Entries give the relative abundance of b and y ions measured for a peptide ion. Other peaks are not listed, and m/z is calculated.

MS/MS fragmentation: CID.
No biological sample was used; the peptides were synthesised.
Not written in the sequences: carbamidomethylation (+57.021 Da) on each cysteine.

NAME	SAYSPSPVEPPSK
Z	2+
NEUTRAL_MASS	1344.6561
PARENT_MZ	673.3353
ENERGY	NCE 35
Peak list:
234.145 [1%] = y(2)
322.140 [9%] = b(3)
331.198 [2%] = y(3)
377.211 [1%] = y(7)²⁺
409.172 [26%] = b(4)
420.727 [1%] = y(8)²⁺
428.250 [79%] = y(4)
469.253 [22%] = y(9)²⁺
506.225 [2%] = b(5)
512.769 [20%] = y(10)²⁺
557.293 [8%] = y(5)
593.257 [6%] = b(6)
594.301 [40%] = y(11)²⁺
629.819 [1%] = y(12)²⁺
656.361 [1%] = y(6)
690.309 [1%] = b(7)
753.414 [15%] = y(7)
789.378 [6%] = b(8)
840.446 [6%] = y(8)
918.420 [72%] = b(9)
937.499 [100%] = y(9)
1015.473 [1%] = b(10)
1024.531 [31%] = y(10)
1112.526 [1%] = b(11)
1187.594 [5%] = y(11)
1199.558 [2%] = b(12)

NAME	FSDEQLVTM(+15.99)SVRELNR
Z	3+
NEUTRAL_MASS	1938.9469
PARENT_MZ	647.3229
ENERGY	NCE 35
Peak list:
235.108 [8%] = b(2)
289.162 [1%] = y(2)
344.198 [3%] = y(5)²⁺
350.135 [3%] = b(3)
393.733 [2%] = y(6)²⁺
402.246 [2%] = y(3)
437.249 [13%] = y(7)²⁺
479.177 [7%] = b(4)
510.766 [11%] = y(8)²⁺
531.289 [2%] = y(4)
561.290 [46%] = y(9)²⁺
607.236 [9%] = b(5)
610.824 [33%] = y(10)²⁺
667.366 [52%] = y(11)²⁺
687.390 [1%] = y(5)
705.340 [1%] = b(12)²⁺
720.320 [10%] = b(6)
731.396 [37%] = y(12)²⁺
769.861 [3%] = b(13)²⁺
786.458 [3%] = y(6)
795.917 [29%] = y(13)²⁺
819.388 [7%] = b(7)
826.403 [2%] = b(14)²⁺
853.431 [100%] = y(14)²⁺
873.490 [1%] = y(7)
883.425 [2%] = b(15)²⁺
896.947 [44%] = y(15)²⁺
920.436 [2%] = b(8)
1020.526 [1%] = y(8)
1067.471 [3%] = b(9)
1121.573 [1%] = y(9)
1154.503 [1%] = b(10)
1253.572 [1%] = b(11)

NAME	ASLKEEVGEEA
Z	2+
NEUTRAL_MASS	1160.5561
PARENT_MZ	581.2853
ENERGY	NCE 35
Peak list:
219.098 [14%] = y(2)
265.153 [1%] = b(5)²⁺
272.160 [1%] = b(3)
348.140 [2%] = y(3)
379.208 [2%] = b(7)²⁺
400.255 [5%] = b(4)
405.162 [29%] = y(4)
407.719 [1%] = b(8)²⁺
445.709 [1%] = y(8)²⁺
472.240 [24%] = b(9)²⁺
502.251 [10%] = y(9)²⁺
504.230 [19%] = y(5)
529.298 [6%] = b(5)
536.761 [100%] = b(10)²⁺
545.767 [6%] = y(10)²⁺
633.273 [3%] = y(6)
658.341 [26%] = b(6)
757.409 [98%] = b(7)
762.315 [10%] = y(7)
814.430 [12%] = b(8)
890.410 [8%] = y(8)
943.473 [72%] = b(9)
1003.494 [5%] = y(9)
1072.516 [2%] = b(10)
1090.526 [1%] = y(10)

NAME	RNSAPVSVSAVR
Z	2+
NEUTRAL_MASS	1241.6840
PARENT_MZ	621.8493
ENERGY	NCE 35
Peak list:
175.119 [10%] = y(1)
271.151 [6%] = b(2)
274.187 [11%] = y(2)
313.174 [12%] = b(6)²⁺
345.224 [6%] = y(3)
358.183 [20%] = b(3)
359.216 [3%] = y(7)²⁺
406.225 [8%] = b(8)²⁺
429.220 [31%] = b(4)
432.257 [29%] = y(4)
443.261 [7%] = y(9)²⁺
449.741 [19%] = b(9)²⁺
486.777 [11%] = y(10)²⁺
526.273 [21%] = b(5)
531.325 [18%] = y(5)
534.793 [20%] = b(11)²⁺
618.357 [4%] = y(6)
625.342 [9%] = b(6)
712.374 [19%] = b(7)
717.425 [5%] = y(7)
811.442 [62%] = b(8)
814.478 [90%] = y(8)
885.515 [42%] = y(9)
898.474 [20%] = b(9)
969.511 [59%] = b(10)
972.547 [39%] = y(10)
1068.580 [100%] = b(11)
1086.590 [64%] = y(11)

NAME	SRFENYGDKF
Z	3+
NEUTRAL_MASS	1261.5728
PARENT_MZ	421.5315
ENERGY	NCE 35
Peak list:
147.594 [1%] = y(2)²⁺
166.086 [6%] = y(1)
196.108 [1%] = b(3)²⁺
205.108 [1%] = y(3)²⁺
233.618 [3%] = y(4)²⁺
244.140 [4%] = b(2)
260.629 [4%] = b(4)²⁺
294.181 [4%] = y(2)
315.150 [16%] = y(5)²⁺
317.651 [9%] = b(5)²⁺
372.172 [7%] = y(6)²⁺
391.209 [15%] = b(3)
399.182 [56%] = b(6)²⁺
409.208 [22%] = y(3)
427.693 [1%] = b(7)²⁺
436.693 [1%] = y(7)²⁺
466.230 [100%] = y(4)
485.207 [1%] = b(8)²⁺
510.227 [3%] = y(8)²⁺
520.251 [7%] = b(4)
549.254 [4%] = b(9)²⁺
588.278 [1%] = y(9)²⁺
629.293 [9%] = y(5)
634.294 [11%] = b(5)
743.336 [1%] = y(6)
797.358 [1%] = b(6)
854.379 [1%] = b(7)
969.406 [1%] = b(8)

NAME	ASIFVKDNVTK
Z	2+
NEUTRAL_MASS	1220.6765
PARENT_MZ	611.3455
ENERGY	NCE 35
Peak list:
248.160 [18%] = y(2)
272.160 [9%] = b(3)
288.653 [1%] = y(5)²⁺
347.229 [3%] = y(3)
381.213 [1%] = b(7)²⁺
402.235 [5%] = y(7)²⁺
419.229 [16%] = b(4)
438.235 [1%] = b(8)²⁺
461.272 [40%] = y(4)
475.769 [89%] = y(8)²⁺
487.769 [1%] = b(9)²⁺
518.297 [10%] = b(5)
532.311 [78%] = y(9)²⁺
538.293 [3%] = b(10)²⁺
576.299 [80%] = y(5)
646.392 [2%] = b(6)
704.394 [100%] = y(6)
761.419 [28%] = b(7)
803.462 [87%] = y(7)
875.462 [6%] = b(8)
950.531 [69%] = y(8)
974.531 [19%] = b(9)
1063.615 [6%] = y(9)
1075.578 [11%] = b(10)
1150.647 [1%] = y(10)

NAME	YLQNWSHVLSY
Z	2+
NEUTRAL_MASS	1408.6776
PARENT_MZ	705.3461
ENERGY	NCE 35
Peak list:
269.113 [44%] = y(2)
277.155 [6%] = b(2)
353.182 [1%] = y(6)²⁺
382.197 [5%] = y(3)
405.213 [6%] = b(3)
446.222 [1%] = y(7)²⁺
465.217 [2%] = b(7)²⁺
481.266 [3%] = y(4)
503.243 [1%] = y(8)²⁺
514.751 [13%] = b(8)²⁺
519.256 [4%] = b(4)
567.272 [13%] = y(9)²⁺
571.293 [22%] = b(9)²⁺
614.809 [72%] = b(10)²⁺
618.325 [9%] = y(5)
623.814 [8%] = y(10)²⁺
705.336 [1%] = b(5)
705.357 [1%] = y(6)
792.367 [2%] = b(6)
891.436 [8%] = y(7)
929.426 [7%] = b(7)
1005.479 [16%] = y(8)
1028.495 [21%] = b(8)
1133.537 [12%] = y(9)
1141.579 [100%] = b(9)
1228.611 [12%] = b(10)
1246.621 [1%] = y(10)

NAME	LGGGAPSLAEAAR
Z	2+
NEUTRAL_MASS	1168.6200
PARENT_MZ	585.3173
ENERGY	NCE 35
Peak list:
171.113 [1%] = b(2)
175.119 [1%] = y(1)
228.134 [1%] = b(3)
246.156 [1%] = y(2)
285.156 [1%] = b(4)
315.682 [1%] = y(6)²⁺
317.193 [3%] = y(3)
356.193 [20%] = b(5)
359.198 [1%] = y(7)²⁺
407.725 [13%] = y(8)²⁺
446.236 [4%] = y(4)
453.246 [1%] = b(6)
517.273 [8%] = y(5)
528.775 [3%] = y(12)²⁺
540.278 [1%] = b(7)
630.357 [4%] = y(6)
653.362 [3%] = b(8)
717.389 [4%] = y(7)
724.399 [2%] = b(9)
814.442 [100%] = y(8)
853.441 [2%] = b(10)
885.479 [4%] = y(9)
924.479 [1%] = b(11)
942.500 [3%] = y(10)
995.516 [1%] = b(12)
999.522 [3%] = y(11)
1056.543 [2%] = y(12)

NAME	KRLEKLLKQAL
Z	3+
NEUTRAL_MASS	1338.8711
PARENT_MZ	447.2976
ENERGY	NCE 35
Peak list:
132.102 [12%] = y(1)
143.105 [1%] = b(2)²⁺
203.139 [12%] = y(2)
230.150 [1%] = y(4)²⁺
264.169 [3%] = b(4)²⁺
285.203 [2%] = b(2)
286.692 [3%] = y(5)²⁺
328.216 [71%] = b(5)²⁺
331.198 [10%] = y(3)
343.234 [22%] = y(6)²⁺
384.758 [79%] = b(6)²⁺
398.287 [56%] = b(3)
407.281 [10%] = y(7)²⁺
459.293 [29%] = y(4)
505.348 [29%] = b(8)²⁺
527.330 [18%] = b(4)
528.345 [8%] = y(9)²⁺
572.377 [57%] = y(5)
604.896 [100%] = b(10)²⁺
606.395 [14%] = y(10)²⁺
655.425 [20%] = b(5)
685.461 [32%] = y(6)
768.509 [3%] = b(6)
813.556 [1%] = y(7)
881.593 [3%] = b(7)
1009.688 [1%] = b(8)

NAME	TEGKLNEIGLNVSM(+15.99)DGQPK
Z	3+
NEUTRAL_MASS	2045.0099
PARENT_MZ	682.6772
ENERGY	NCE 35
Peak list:
215.126 [1%] = y(4)²⁺
231.098 [2%] = b(2)
244.166 [31%] = y(2)
288.119 [1%] = b(3)
322.174 [1%] = b(6)²⁺
346.158 [1%] = y(6)²⁺
372.224 [3%] = y(3)
386.695 [1%] = b(7)²⁺
389.674 [4%] = y(7)²⁺
416.214 [3%] = b(4)
429.246 [9%] = y(4)
439.208 [4%] = y(8)²⁺
443.237 [3%] = b(8)²⁺
471.748 [3%] = b(9)²⁺
496.229 [7%] = y(9)²⁺
528.290 [11%] = b(10)²⁺
529.298 [3%] = b(5)
544.273 [8%] = y(5)
552.771 [2%] = y(10)²⁺
581.282 [6%] = y(11)²⁺
585.312 [18%] = b(11)²⁺
634.846 [57%] = b(12)²⁺
637.824 [6%] = y(12)²⁺
643.341 [2%] = b(6)
691.308 [7%] = y(6)
702.345 [1%] = y(13)²⁺
751.880 [5%] = b(14)²⁺
759.367 [1%] = y(14)²⁺
772.384 [6%] = b(7)
778.340 [62%] = y(7)
809.393 [6%] = b(15)²⁺
815.909 [2%] = y(15)²⁺
837.904 [6%] = b(16)²⁺
877.408 [13%] = y(8)
885.468 [13%] = b(8)
901.933 [100%] = b(17)²⁺
942.489 [6%] = b(9)
950.459 [2%] = b(18)²⁺
991.451 [13%] = y(9)
1055.573 [7%] = b(10)
1104.535 [1%] = y(10)
1161.557 [4%] = y(11)
1169.616 [2%] = b(11)
1268.684 [2%] = b(12)
1355.717 [1%] = b(13)
1403.683 [1%] = y(13)
1617.779 [1%] = b(15)
1674.800 [1%] = b(16)

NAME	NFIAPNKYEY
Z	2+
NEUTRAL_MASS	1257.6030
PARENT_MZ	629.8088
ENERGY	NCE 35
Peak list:
182.081 [9%] = y(1)
262.119 [30%] = b(2)
311.124 [6%] = y(2)
375.203 [85%] = b(3)
393.219 [1%] = b(7)²⁺
407.193 [3%] = y(6)²⁺
442.711 [1%] = y(7)²⁺
446.240 [43%] = b(4)
474.187 [4%] = y(3)
474.751 [5%] = b(8)²⁺
499.253 [4%] = y(8)²⁺
539.272 [48%] = b(9)²⁺
543.293 [1%] = b(5)
572.787 [3%] = y(9)²⁺
602.282 [3%] = y(4)
657.336 [1%] = b(6)
716.325 [3%] = y(5)
785.430 [6%] = b(7)
813.378 [98%] = y(6)
884.415 [100%] = y(7)
948.494 [28%] = b(8)
997.499 [46%] = y(8)
1077.536 [61%] = b(9)
1144.567 [1%] = y(9)

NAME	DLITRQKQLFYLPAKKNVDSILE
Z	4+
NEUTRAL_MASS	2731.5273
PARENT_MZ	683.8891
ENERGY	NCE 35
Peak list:
229.118 [6%] = b(2)
261.145 [23%] = y(2)
300.179 [1%] = b(5)²⁺
328.526 [1%] = b(8)³⁺
342.202 [4%] = b(3)
349.201 [1%] = y(9)³⁺
364.208 [1%] = b(6)²⁺
366.221 [1%] = b(9)³⁺
374.229 [1%] = y(3)
405.231 [1%] = y(11)³⁺
415.243 [1%] = b(10)³⁺
428.256 [2%] = b(7)²⁺
443.250 [3%] = b(4)
461.261 [1%] = y(4)
469.598 [3%] = b(11)³⁺
492.285 [9%] = b(8)²⁺
497.280 [1%] = y(13)³⁺
507.293 [5%] = b(12)³⁺
523.298 [1%] = y(9)²⁺
539.643 [3%] = b(13)³⁺
546.303 [2%] = y(14)³⁺
548.827 [8%] = b(9)²⁺
558.817 [3%] = y(10)²⁺
563.323 [3%] = b(14)³⁺
576.288 [3%] = y(5)
599.351 [10%] = b(5)
607.343 [14%] = y(11)²⁺
622.362 [21%] = b(10)²⁺
626.684 [16%] = y(16)³⁺
663.885 [7%] = y(12)²⁺
669.382 [4%] = y(17)³⁺
675.356 [4%] = y(6)
686.733 [3%] = b(17)³⁺
703.893 [20%] = b(11)²⁺
719.756 [22%] = b(18)³⁺
727.410 [10%] = b(6)
745.417 [7%] = y(13)²⁺
758.099 [42%] = b(19)³⁺
760.435 [100%] = b(12)²⁺
764.102 [5%] = y(19)³⁺
787.109 [22%] = b(20)³⁺
789.399 [4%] = y(7)
808.962 [3%] = b(13)²⁺
818.951 [59%] = y(14)²⁺
844.480 [15%] = b(14)²⁺
855.505 [16%] = b(7)
875.493 [17%] = y(15)²⁺
908.528 [6%] = b(15)²⁺
917.494 [3%] = y(8)
939.522 [10%] = y(16)²⁺
972.575 [2%] = b(16)²⁺
983.563 [2%] = b(8)
1003.570 [1%] = y(17)²⁺
1029.597 [2%] = b(17)²⁺
1045.589 [1%] = y(9)
1067.599 [21%] = y(18)²⁺
1079.131 [3%] = b(18)²⁺
1096.647 [1%] = b(9)
1116.626 [1%] = y(10)
1136.644 [2%] = b(19)²⁺
1145.650 [1%] = y(19)²⁺
1213.679 [1%] = y(11)
1236.702 [1%] = b(21)²⁺
1243.716 [1%] = b(10)
1252.715 [1%] = y(21)²⁺
1326.763 [1%] = y(12)
1406.779 [1%] = b(11)
1489.826 [1%] = y(13)
1519.863 [1%] = b(12)